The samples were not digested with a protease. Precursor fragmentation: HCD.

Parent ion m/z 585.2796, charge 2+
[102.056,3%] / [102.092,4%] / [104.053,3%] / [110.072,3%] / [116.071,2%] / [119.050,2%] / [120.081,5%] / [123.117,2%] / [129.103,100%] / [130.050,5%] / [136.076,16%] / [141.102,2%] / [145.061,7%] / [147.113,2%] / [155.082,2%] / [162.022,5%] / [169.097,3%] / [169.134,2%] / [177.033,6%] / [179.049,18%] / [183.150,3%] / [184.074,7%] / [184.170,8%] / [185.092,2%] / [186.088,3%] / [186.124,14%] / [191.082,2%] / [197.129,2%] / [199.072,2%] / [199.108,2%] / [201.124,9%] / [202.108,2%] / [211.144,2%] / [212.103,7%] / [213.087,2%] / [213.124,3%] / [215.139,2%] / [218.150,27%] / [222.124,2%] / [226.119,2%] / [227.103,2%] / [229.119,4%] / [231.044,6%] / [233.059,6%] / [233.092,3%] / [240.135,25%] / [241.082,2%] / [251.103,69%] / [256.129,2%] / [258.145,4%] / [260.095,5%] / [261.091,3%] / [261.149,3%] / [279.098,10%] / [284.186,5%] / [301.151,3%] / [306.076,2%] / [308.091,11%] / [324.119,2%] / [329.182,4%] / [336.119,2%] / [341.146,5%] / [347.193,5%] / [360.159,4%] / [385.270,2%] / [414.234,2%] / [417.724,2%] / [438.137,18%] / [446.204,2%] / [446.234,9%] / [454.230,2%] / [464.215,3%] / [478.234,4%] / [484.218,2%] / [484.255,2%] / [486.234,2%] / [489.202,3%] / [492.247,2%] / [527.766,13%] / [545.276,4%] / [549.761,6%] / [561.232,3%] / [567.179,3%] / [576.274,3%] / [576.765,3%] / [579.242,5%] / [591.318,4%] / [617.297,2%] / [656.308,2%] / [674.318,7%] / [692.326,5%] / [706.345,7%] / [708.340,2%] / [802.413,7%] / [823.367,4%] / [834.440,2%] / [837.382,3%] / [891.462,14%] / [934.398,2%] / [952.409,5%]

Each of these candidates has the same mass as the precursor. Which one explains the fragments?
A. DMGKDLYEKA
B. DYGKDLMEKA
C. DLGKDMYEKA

Answer: B

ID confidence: 0.99
Peak labels:
218.15 y(2)
347.19 y(3)
478.23 y(4)
591.32 y(5)
706.35 y(6)
834.44 y(7)
417.72 y(7)^2
891.46 y(8)
446.23 y(8)^2
527.77 y(9)^2
279.10 b(2)
336.12 b(3)
464.22 b(4)
579.24 b(5)
692.33 b(6)
823.37 b(7)
952.41 b(8)
201.12 y(2)-NH3
329.18 y(3)-H2O
446.20 b(4)-H2O
561.23 b(5)-H2O
674.32 b(6)-H2O
934.40 b(8)-H2O
251.10 a(2)
576.27 p-H2O^2
576.77 p-NH3^2
301.15 internal GKD
360.16 internal DLM
414.23 internal GKDL
489.20 internal DLME
102.06 immonium E
104.05 immonium M
136.08 immonium Y